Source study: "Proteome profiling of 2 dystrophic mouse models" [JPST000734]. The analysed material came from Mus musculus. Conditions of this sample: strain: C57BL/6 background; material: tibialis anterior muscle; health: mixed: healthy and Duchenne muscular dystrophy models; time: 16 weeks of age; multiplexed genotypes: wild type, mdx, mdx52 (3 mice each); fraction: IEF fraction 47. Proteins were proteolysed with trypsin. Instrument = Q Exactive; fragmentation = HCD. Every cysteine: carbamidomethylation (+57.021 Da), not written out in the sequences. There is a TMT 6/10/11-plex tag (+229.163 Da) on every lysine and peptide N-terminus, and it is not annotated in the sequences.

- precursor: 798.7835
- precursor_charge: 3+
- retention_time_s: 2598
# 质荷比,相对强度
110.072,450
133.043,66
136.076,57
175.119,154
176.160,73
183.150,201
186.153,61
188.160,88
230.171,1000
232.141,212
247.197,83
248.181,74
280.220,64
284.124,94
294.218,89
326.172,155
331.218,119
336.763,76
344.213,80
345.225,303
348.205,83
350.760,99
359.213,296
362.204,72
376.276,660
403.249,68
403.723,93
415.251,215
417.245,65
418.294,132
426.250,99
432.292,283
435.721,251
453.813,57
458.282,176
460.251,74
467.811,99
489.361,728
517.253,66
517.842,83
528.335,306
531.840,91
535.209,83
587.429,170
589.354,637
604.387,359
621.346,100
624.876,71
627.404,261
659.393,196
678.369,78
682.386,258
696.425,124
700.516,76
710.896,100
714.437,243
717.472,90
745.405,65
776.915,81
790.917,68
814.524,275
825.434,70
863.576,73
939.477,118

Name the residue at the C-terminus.
Lysine, i.e. K.

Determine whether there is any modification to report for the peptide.
No, there is none to report.

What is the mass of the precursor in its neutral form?
With 1.00728 as the proton mass, (m/z − 1.00728) × 3 = 2393.329 Da.

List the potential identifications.
#1 KLYAQDADGCPIDIK (0.99)

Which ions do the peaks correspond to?
230.171 [whole tag], 489.361 [y2], 376.276 [y1], 589.354 [b6++], 604.387 [y3], 432.292 [b3++], 814.524 [y5], 682.386 [b8++], 587.429 [b1], 326.172 [int PID], 710.896 [b9++], 350.760 [b2++], 467.811 [b4++], 531.840 [b5++], 717.472 [y4], 294.218 [b1++], 700.516 [b2], 863.576 [b3], 624.876 [b7++], 790.917 [b10++], 133.043 [imm C(cam)], 136.076 [imm Y]

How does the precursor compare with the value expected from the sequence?
Calculated m/z: 798.7817; error: +2.2 ppm.

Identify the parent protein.
Filamin-C (Flnc, Q8VHX6), residues 704 to 718.

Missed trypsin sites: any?
1 (after K1).